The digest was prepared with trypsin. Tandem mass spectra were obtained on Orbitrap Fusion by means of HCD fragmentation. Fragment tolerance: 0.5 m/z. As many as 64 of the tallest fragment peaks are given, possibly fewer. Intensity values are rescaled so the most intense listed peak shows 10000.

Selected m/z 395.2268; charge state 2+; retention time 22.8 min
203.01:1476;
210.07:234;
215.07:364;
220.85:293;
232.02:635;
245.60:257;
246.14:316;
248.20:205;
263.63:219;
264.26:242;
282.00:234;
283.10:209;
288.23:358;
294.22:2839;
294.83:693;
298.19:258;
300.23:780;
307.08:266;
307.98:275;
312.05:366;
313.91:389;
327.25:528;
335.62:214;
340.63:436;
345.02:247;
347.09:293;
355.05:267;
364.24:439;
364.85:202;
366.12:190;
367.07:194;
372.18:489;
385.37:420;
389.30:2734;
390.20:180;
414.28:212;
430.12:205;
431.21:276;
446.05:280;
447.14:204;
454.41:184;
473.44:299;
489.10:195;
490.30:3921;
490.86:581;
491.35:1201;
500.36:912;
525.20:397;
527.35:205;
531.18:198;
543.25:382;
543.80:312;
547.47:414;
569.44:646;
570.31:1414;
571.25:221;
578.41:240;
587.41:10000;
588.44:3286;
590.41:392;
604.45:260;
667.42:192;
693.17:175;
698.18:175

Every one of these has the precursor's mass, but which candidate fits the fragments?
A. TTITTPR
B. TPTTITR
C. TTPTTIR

Answer: C, TTPTTIR. Number of matched b and y ions: 4 for A, 5 for B and 9 for C.

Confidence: very high
Interpreted peaks: 288.23 (y2), 389.30 (y3), 490.30 (y4), 587.41 (y5), 294.22 (y5^2), 203.01 (b2), 300.23 (b3), 570.31 (y5-17), 390.20 (y3+i), 571.25 (y5-17+i), 588.44 (y5+i)